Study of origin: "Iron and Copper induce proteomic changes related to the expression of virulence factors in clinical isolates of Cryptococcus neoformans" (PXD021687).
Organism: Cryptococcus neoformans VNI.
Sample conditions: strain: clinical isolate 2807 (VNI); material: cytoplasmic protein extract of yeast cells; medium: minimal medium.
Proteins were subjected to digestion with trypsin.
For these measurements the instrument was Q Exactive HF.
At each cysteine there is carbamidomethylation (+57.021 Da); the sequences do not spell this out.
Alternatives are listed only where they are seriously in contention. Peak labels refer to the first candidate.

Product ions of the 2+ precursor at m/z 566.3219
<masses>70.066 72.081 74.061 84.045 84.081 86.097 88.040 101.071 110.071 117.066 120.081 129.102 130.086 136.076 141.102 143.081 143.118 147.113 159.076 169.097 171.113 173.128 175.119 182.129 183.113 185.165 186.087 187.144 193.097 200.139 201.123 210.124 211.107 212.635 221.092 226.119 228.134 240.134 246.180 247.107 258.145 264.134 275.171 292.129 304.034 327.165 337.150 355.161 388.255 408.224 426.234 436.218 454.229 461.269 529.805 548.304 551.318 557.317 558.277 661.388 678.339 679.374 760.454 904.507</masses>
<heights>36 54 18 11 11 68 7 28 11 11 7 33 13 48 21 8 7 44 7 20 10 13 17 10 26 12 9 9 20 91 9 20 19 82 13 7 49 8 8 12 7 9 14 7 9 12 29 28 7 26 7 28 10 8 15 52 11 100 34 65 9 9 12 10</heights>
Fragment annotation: 147.113 [y1 +K], 246.180 [y2 +V], 461.269 [y4 +NT], 548.304 [y5 +S], 661.388 [y6 +L], 760.454 [y7 +V], 904.507 [y9 +GS], 228.134 [b2 +QV], 129.102 [y1-H2O], 130.086 [y1-NH3], 210.124 [b2-H2O], 211.107 [b2-NH3], 355.161 [b4-NH3], 454.229 [b5-NH3], 101.071 [a1], 200.139 [a2], 557.317 [p-H2O++], 173.128 [int. LS-CO], 183.113 [int. LS-H2O], 201.123 [int. LS], 72.081 [V immonium], 74.061 [T immonium], 84.045 [Q-NH3 immonium], 84.081 [K-NH3 immonium], 86.097 [L/I immonium]
Assignment: QVGSVLSNTVK
Conf.: near certain, 99%
Chemical formula: C48H86N14O17
Theoretical neutral mass: 1130.6295 Da
Matched intensity: 56%
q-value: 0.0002
Source protein: Hsp71-like protein (CNAG_01404, J9VKG0)
Observed mass: 1130.629 Da
Order not fixed by the main ion series: Q1-V2, G3-S4, N8-T9